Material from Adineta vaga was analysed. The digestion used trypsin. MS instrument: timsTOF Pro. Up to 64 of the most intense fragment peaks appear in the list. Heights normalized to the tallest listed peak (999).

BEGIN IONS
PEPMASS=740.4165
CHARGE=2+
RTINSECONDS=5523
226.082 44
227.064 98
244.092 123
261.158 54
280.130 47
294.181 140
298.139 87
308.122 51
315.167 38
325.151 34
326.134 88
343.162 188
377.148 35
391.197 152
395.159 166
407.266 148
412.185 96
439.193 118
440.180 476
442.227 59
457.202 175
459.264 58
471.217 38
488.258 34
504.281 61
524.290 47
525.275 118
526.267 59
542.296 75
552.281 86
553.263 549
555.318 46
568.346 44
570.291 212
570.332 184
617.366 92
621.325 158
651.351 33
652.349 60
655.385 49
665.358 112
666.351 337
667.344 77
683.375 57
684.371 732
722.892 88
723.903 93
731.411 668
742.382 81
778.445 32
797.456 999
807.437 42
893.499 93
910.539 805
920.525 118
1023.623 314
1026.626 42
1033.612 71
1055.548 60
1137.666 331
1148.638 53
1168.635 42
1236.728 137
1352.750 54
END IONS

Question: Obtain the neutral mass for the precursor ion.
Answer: Neutral mass = 2 × (m/z − 1.00728) = 1478.818 Da.

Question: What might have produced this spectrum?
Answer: QDVNLILNYLFK
Confidence: 99%
Also possible: n/a

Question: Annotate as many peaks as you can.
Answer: b2-H2O = 226.082 | b2-NH3 = 227.064 | b2 = 244.092 | internal LF = 261.158 | y2 = 294.181 | a3 = 315.167 | b3-H2O = 325.151 | b3-NH3 = 326.134 | b3 = 343.162 | internal LNY = 391.197 | y3 = 407.266 | b4-H2O = 439.193 | b4-NH3 = 440.180 | internal DVNL = 442.227 | b4 = 457.202 | internal ILNY = 504.281 | a5 = 542.296 | b5-H2O = 552.281 | b5-NH3 = 553.263 | b5 = 570.291 | y4 = 570.332 | b6-H2O = 665.358 | b6-NH3 = 666.351 | y5-NH3 = 667.344 | b6 = 683.375 | y5 = 684.371 | prec-H2O 2+ = 731.411 | b7-H2O = 778.445 | y6 = 797.456 | y7 = 910.539 | y8 = 1023.623 | b9-H2O = 1055.548 | y9 = 1137.666 | b10-H2O = 1168.635 | y10 = 1236.728

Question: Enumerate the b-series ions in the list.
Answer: b2, b3, b4, b5 and b6.

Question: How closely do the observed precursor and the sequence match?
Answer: Calc. m/z 740.4139, error +3.5 ppm.

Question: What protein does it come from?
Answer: EF-hand domain-containing protein (JYZ213_LOCUS18594, A0A814KH80, Adineta steineri), residues 52 to 63.

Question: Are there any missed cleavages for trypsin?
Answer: None.